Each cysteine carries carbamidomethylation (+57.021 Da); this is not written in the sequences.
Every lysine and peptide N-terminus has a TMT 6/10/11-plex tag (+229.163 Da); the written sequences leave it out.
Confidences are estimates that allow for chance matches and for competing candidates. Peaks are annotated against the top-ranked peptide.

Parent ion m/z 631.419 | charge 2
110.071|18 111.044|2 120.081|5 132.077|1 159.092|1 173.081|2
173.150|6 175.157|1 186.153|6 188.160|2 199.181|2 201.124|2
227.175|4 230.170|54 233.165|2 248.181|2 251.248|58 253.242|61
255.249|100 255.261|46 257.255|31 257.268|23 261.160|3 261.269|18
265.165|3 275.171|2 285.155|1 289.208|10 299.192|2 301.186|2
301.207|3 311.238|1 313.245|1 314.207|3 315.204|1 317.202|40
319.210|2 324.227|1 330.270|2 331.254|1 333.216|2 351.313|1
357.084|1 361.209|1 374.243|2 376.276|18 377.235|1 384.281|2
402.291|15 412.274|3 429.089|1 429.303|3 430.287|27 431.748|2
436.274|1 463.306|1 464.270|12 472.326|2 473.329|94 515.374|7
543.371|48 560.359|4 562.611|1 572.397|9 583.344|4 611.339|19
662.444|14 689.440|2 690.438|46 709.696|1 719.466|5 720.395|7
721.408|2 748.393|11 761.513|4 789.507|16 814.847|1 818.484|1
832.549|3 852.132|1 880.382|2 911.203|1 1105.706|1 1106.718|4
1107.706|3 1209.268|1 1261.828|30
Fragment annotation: y1+ at 376.276, y2+ at 473.329, y3+ at 572.397, y4+ at 719.466, y5+ at 832.549, b1+ at 317.202, b2+ at 430.287, b3+ at 543.371, b4+ at 690.438, b5+ at 789.507, b2-H2O+ at 412.274, a1+ at 289.208, a2+ at 402.291, a3+ at 515.374, a4+ at 662.444, a5+ at 761.513, parent+ at 1261.828, int(ILF) at 374.243, imm F at 120.081, tag ion at 230.170
Call: SILFVPK
ID confidence: 99%
Formula: C56[13C]8H106N10[15N]2O13; Calculated mass: 1260.8211 Da; Bonds covered: 6 of 6; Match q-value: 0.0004; Observed mass: 1260.823 Da

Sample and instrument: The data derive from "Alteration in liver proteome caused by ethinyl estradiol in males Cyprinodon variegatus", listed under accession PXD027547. Biological source: Cyprinodon variegatus. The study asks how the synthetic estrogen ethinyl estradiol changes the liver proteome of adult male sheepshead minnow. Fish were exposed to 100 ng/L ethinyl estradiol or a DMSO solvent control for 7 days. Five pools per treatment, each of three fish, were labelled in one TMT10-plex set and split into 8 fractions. Proteins were proteolysed with trypsin. What were the spectra measured on? LTQ Orbitrap Elite.